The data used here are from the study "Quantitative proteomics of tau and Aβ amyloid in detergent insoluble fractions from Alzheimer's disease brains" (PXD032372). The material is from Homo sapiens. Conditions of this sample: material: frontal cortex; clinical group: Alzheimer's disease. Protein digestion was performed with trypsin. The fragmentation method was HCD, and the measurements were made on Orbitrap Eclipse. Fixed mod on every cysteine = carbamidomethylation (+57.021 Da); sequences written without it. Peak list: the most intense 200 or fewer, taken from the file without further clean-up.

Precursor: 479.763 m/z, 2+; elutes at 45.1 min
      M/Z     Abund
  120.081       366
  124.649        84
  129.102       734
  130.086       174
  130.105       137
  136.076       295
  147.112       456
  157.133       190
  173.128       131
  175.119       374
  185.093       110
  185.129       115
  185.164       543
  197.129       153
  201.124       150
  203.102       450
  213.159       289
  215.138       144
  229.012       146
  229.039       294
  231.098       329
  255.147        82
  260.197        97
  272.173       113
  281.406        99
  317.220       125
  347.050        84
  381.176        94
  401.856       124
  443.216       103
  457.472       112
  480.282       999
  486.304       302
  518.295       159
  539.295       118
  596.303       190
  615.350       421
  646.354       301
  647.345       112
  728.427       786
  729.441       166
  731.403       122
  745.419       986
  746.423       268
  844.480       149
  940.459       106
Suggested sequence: TELEITPR, probability 0.99
Mods: none | Theoretical neutral mass: 957.5131 Da | Intensity explained: 24% | Cleavages seen: 5 of 7 | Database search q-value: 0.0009 | Organism: Homo sapiens | Measured neutral mass: 957.511 Da
Labelled peaks:
175.119: y1
272.173: y2
486.304: y4
615.350: y5
728.427: y6
231.098: b2
255.147: y2-NH3
203.102: a2